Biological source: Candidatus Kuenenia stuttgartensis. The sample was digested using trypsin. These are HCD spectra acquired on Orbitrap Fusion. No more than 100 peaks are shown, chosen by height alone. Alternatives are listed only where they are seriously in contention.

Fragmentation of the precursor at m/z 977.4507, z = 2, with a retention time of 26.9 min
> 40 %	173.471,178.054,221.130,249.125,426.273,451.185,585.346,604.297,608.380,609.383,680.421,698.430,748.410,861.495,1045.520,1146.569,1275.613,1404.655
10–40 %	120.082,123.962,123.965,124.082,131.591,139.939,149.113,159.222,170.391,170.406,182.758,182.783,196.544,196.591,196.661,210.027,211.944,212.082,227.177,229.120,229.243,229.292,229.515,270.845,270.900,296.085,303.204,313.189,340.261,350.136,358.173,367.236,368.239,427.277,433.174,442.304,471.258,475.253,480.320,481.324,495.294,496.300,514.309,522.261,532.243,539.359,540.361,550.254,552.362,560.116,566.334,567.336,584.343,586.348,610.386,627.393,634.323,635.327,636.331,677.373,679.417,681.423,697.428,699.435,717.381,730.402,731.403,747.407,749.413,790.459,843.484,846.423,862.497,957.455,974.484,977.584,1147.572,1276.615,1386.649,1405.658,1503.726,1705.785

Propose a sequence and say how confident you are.
TFSDVEETAQEIEGN[Deamidated]GVK
Confidence: 95%

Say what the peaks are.
303.204 is y3, 475.253 is y5, 604.297 is y6, 717.381 is y7, 846.423 is y8, 974.484 is y9, 1045.520 is y10, 1146.569 is y11, 1275.613 is y12, 1404.655 is y13, 1503.726 is y14, 1705.785 is y16, 249.125 is b2, 451.185 is b4, 550.254 is b5, 957.455 is y9-NH3, 1386.649 is y13-H2O, 433.174 is b4-H2O, 532.243 is b5-H2O, 221.130 is a2, 522.261 is a5, 350.136 is internal-FSD, 120.082 is imm. F, 1147.572 is y11 13C, 1276.615 is y12 13C, 1405.658 is y13 13C